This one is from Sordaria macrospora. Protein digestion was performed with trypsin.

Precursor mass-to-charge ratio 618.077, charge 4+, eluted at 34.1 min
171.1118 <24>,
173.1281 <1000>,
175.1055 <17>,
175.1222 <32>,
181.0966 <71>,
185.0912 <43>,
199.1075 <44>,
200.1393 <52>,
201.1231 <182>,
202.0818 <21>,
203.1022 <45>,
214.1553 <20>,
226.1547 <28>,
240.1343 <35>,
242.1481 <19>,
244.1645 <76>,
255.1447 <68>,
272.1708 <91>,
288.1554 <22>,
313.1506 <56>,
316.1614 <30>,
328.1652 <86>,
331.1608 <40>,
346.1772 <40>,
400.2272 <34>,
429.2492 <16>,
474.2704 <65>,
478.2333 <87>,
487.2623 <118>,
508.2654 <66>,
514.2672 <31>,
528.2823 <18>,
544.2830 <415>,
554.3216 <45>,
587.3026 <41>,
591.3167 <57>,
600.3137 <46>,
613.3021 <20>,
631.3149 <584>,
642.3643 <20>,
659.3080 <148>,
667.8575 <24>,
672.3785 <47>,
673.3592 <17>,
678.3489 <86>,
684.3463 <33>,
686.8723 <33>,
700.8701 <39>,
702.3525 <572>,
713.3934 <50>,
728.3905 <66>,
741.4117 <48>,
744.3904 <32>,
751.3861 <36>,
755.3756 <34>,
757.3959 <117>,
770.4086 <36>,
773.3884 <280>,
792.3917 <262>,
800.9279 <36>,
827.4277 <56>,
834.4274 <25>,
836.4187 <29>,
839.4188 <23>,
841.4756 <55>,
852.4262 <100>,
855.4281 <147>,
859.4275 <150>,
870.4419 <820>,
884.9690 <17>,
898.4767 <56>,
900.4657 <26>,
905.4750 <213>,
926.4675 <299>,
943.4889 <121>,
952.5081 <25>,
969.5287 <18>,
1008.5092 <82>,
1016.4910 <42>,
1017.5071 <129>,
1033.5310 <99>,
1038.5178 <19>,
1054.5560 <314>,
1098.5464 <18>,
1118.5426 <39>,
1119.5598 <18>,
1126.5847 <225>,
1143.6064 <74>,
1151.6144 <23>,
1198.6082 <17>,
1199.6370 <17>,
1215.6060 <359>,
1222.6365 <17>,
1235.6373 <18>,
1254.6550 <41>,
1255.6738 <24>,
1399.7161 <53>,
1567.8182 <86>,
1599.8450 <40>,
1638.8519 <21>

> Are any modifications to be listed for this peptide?
No, nothing to report.

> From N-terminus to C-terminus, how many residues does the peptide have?
Its length is 24 residues.

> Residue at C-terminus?
Arginine, symbol R.

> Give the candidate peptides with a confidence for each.
SISNSVRDPVAKPTFPAASGSQPR 99%

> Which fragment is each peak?
internal VA 171.1118
a2 173.1281
internal PT-H2O 181.0966
internal PT 199.1075
internal AK 200.1393
b2 201.1231
internal SN 202.0818
internal KP 226.1547
internal PAA 240.1343
y2-NH3 255.1447
y2 272.1708
b3 288.1554
internal SQP 313.1506
y6++ 316.1614
internal PTF-H2O 328.1652
internal PTF 346.1772
y3 400.2272
internal KPTF 474.2704
y4 487.2623
internal PTFPA 514.2672
b10++ 528.2823
y5 544.2830
y6-H2O 613.3021
y6 631.3149
b13-NH3++ 667.8575
y7-H2O 684.3463
y7 702.3525
b7 744.3904
y8-H2O 755.3756
y8 773.3884
y9-H2O 852.4262
b8 859.4275
y9 870.4419
y10 1017.5071
b10-NH3 1038.5178
b11 1126.5847
y12 1215.6060
b15 1599.8450
Further peaks fit a co-eluting peptide: TTQLNSISM(ox)PK, charge 2, m/z 618.32; its peaks: b2 203.1022, y2 244.1645, b3 331.1608, y4 478.2333, y5 591.3167, y6 678.3489, y7 792.3917, y8 905.4750, y9 1033.5310